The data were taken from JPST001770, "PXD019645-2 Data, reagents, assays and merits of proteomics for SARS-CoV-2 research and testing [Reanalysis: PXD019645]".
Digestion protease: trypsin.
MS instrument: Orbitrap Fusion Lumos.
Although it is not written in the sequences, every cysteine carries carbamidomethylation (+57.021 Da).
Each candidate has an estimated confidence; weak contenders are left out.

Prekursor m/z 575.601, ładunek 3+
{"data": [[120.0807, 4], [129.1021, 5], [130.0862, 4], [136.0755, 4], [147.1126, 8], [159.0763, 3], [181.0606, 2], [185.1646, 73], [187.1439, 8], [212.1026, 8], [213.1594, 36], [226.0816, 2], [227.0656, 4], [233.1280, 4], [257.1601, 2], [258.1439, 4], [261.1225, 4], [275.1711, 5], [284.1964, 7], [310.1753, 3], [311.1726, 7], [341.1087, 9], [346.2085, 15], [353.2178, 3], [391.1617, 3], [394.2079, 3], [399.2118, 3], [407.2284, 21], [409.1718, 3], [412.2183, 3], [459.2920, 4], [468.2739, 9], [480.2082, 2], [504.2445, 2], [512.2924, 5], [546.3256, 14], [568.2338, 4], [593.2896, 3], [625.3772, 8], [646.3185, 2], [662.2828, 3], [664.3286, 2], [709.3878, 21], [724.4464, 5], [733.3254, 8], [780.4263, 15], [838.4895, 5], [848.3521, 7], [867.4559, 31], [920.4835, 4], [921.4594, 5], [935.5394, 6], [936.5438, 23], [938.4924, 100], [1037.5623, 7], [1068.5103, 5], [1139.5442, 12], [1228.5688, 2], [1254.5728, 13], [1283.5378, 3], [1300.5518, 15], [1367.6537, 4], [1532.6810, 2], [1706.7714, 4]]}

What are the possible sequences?
QDNLDAFNERDPYK 99%

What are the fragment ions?
- 120.0807: F immonium
- 129.1021: y1-H2O
- 130.0862: y1-NH3
- 136.0755: Y immonium
- 147.1126: y1
- 226.0816: b2-H2O
- 227.0656: b2-NH3
- 310.1753: y2
- 341.1087: b3-NH3
- 407.2284: y3
- 504.2445: y4-H2O
- 568.2338: b5-H2O
- 1068.5103: y8
- 1139.5442: y9
- 1254.5728: y10
- 1300.5518: b11-H2O
- 1367.6537: y11
Looks chimeric with: LVASAYSIAQK, 2+, precursor 575.83. Ions: b2 213.1594, y2 275.1711, b3 284.1964, y3 346.2085, y4 459.2920, y5 546.3256, y6 709.3878, y7 780.4263, y8 867.4559, y9 938.4924, y10 1037.5623